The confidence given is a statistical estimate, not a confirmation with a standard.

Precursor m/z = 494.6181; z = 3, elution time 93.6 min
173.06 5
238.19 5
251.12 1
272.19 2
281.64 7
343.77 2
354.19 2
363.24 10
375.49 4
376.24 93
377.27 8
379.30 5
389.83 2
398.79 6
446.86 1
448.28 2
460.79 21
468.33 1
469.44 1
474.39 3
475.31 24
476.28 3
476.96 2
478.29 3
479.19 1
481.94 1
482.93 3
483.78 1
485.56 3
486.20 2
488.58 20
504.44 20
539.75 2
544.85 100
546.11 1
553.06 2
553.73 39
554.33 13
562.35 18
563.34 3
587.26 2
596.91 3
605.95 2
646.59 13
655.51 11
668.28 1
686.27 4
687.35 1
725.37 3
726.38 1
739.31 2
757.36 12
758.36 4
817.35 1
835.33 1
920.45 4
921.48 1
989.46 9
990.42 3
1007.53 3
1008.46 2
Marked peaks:
  376.24 y1 +K[TMT6plex]
  475.31 y2 +V
  238.19 y2²⁺
  562.35 y3 +S
  281.64 y3²⁺
  725.37 y4 +Y
  363.24 y4²⁺
  398.79 y5²⁺ +A
  605.95 y9²⁺
  655.51 y10²⁺ +V
  173.06 b2 +TA
  587.26 b6
  686.27 b7 +V
  757.36 b8 +A
  379.30 b8²⁺
  920.45 b9 +Y
  460.79 b9²⁺
  1007.53 b10 +S
  504.44 b10²⁺
  553.73 b11²⁺ +V
  596.91 y9-H2O²⁺
  646.59 y10-H2O²⁺
  989.46 b10-H2O
  544.85 b11-H2O²⁺
  488.58 precursor-H2O³⁺
  377.27 y1+i
  476.28 y2+i
  563.34 y3+i
  687.35 b7+i
  726.38 y4+i
  758.36 b8+i
  921.48 b9+i
  990.42 b10-H2O+i
  1008.46 b10+i
Candidate peptides:
  TAVDSLVAYSVK[TMT6plex] (0.99)
PTMs: a TMT 6/10/11-plex tag on K12
Formula: C64[13C]4H113N14[15N]O21
Monoisotopic mass: 1480.8340 Da
Precursor mass error: -1.0 ppm
Explained intensity: 88%
From protein: Cytoskeleton-associated protein 4 (CKAP4, Q07065)
Stretches of unproven order: T1-A2, D4-L6

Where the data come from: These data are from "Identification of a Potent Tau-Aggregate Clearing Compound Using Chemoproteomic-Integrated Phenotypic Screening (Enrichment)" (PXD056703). Organism: Homo sapiens. The sample: strain: SH-SY5Y; material: cell lysate; extract: streptavidin enrichment of probe-labelled proteins. The peptides result from digestion with trypsin. The measurements used Orbitrap Fusion Lumos as the mass spectrometer and CID for fragmentation. Fragments were measured at unit resolution, so match them within 0.5 m/z.